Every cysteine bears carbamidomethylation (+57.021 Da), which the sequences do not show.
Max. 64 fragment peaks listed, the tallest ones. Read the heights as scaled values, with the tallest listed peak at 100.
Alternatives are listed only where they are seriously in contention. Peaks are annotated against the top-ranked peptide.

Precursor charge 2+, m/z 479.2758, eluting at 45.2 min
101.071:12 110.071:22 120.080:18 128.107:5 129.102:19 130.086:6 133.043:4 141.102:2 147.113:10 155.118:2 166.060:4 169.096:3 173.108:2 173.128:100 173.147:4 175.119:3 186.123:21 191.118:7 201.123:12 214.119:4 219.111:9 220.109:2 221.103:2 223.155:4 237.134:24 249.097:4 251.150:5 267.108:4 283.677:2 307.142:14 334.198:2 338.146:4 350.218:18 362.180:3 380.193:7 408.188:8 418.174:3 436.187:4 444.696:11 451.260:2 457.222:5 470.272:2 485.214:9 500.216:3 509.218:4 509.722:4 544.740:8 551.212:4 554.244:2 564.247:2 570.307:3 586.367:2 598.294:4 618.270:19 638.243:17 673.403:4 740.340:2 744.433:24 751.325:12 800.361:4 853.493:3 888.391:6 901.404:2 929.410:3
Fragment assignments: Imm-Q (101.071), y1 (175.119), a2 (186.123), b2 (214.119), parent-H2O++ (470.272), y5 (586.367), y6 (673.403), y7 (744.433)
Match: NVASQLAVR - 90%
Modified residues: none
Explained intensity: 13%
Measured neutral mass: 956.537 Da

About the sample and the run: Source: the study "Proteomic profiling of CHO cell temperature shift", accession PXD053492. The biological material was derived from Cricetulus griseus. Experimental condition: strain: CHO-K1 (monoclonal antibody producing); material: cells; medium: SFM-II; treatment: temperature shift to 31 °C. The sample was digested using trypsin. Spectra from Orbitrap Eclipse, fragmentation method HCD.